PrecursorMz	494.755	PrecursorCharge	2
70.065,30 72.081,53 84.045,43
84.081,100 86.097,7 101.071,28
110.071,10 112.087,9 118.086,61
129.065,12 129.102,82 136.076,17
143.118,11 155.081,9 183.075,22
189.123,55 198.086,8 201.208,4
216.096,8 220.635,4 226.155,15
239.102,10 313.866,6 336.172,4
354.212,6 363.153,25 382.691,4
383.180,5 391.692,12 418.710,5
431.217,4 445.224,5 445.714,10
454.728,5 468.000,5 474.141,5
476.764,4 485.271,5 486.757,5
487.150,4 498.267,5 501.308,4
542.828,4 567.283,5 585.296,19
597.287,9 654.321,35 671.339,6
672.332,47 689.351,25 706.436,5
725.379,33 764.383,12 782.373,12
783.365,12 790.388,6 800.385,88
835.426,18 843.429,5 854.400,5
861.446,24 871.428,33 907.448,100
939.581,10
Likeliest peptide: KPQGSSSQAV
Confidence in the match: secure, 99%
Chemical formula: C40H69N13O16; Intensity explained: 54%; Backbone bonds with an ion: 7 of 9; From protein: Tetratricopeptide repeat protein 5 (TTC5, Q8N0Z6); Location: 421-430; Stretches of unproven order: K1-P2, G4-S5
Fragment ions: 118.086: y(1); 189.123: y(2); 226.155: b(2); 354.212: b(3); 498.267: b(5); 585.296: b(6); 672.332: b(7); 800.385: b(8); 871.428: b(9); 567.283: b(6)-H2O; 654.321: b(7)-H2O; 782.373: b(8)-H2O; 783.365: b(8)-NH3; 391.692: b(8)-H2O++; 854.400: b(9)-NH3; 843.429: a(9); 70.065: imm(P); 72.081: imm(V); 84.045: imm(Q-NH3); 84.081: imm(K-NH3); 101.071: imm(Q)

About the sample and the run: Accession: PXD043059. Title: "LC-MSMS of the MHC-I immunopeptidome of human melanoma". The biological source of the sample is Homo sapiens. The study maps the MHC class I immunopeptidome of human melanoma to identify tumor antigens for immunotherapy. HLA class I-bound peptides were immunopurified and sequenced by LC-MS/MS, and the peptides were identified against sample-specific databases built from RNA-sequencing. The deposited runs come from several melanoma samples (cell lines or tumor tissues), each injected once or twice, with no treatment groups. Sample conditions: extract: MHC class I immunoprecipitated peptides. Take into account that no protease digestion was applied to these peptides. Instrument used: orbitrap.